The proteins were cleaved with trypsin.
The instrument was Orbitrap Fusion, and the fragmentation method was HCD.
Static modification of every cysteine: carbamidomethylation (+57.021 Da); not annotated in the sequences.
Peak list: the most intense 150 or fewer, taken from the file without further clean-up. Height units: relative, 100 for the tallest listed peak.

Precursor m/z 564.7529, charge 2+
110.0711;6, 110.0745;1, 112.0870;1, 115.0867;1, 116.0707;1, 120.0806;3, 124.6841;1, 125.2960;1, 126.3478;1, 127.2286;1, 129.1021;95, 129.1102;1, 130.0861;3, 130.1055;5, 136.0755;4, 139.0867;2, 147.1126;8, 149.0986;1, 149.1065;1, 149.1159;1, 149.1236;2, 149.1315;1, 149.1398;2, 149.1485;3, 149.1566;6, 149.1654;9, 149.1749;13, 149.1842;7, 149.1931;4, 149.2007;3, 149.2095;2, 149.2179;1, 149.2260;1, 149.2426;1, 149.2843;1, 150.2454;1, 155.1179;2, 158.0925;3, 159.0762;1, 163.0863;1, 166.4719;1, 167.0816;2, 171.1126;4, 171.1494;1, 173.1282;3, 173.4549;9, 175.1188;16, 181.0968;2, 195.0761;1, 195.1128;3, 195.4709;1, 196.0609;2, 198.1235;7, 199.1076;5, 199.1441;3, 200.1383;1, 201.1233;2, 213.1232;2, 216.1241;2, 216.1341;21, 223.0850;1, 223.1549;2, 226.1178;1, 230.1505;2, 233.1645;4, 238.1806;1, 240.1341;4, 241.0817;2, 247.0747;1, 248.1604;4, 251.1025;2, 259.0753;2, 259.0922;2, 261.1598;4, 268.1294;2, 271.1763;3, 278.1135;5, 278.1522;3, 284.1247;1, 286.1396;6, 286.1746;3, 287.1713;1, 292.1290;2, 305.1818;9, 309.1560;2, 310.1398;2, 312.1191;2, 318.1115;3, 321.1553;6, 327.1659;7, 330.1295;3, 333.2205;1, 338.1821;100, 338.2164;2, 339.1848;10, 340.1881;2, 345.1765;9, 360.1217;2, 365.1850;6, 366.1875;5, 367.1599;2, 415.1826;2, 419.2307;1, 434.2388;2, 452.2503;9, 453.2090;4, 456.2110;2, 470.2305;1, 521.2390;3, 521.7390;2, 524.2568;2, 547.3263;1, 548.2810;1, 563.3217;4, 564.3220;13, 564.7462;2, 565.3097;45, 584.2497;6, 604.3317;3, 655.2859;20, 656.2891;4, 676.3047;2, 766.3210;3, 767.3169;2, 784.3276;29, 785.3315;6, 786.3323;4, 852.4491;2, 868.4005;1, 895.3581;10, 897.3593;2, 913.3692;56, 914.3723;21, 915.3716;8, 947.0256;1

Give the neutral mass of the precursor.
With 1.00728 as the proton mass, (m/z − 1.00728) × 2 = 1127.491 Da.

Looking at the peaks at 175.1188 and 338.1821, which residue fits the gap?
A residue mass of 163.0633, that of tyrosine (Y), matches the observed gap of 163.0633.

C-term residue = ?
Residue: arginine (R).

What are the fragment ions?
Imm-R-NH3 112.0870 | Imm-Y 136.0755 | y1-NH3 158.0925 | y1 175.1188 | b2-H2O 198.1235 | b2-NH3 199.1076 | b2 216.1341 | int EE-H2O 241.0817 | int MD 247.0747 | int EE 259.0922 | int EEA-H2O 312.1191 | int AMD 318.1115 | y2-NH3 321.1553 | b3-H2O 327.1659 | int EEA 330.1295 | y2 338.1821 | y2 M+1 339.1848 | y2 M+2 340.1881 | b3 345.1765 | y3 453.2090 | b4-H2O 456.2110 | y8++ 521.2390 | y8++ M+1 521.7390 | y4 584.2497 | y5 655.2859 | y5 M+1 656.2891 | y6-H2O 766.3210 | y6 784.3276 | y6 M+1 785.3315 | y6 M+2 786.3323 | y7-H2O 895.3581 | y7 913.3692 | y7 M+1 914.3723 | y7 M+2 915.3716

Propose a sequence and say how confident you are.
SKEEAMDYR (prob. 99%)

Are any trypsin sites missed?
It contains 1, located after K2.

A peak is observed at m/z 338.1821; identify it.
For m/z 338.1821, the assignment is y2: the last 2 residues (YR), charge 1+.

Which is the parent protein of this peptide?
Aspartyl/glutamyl-tRNA(Asn/Gln) amidotransferase subunit B (gatB, Q8R680), residues 264 to 272.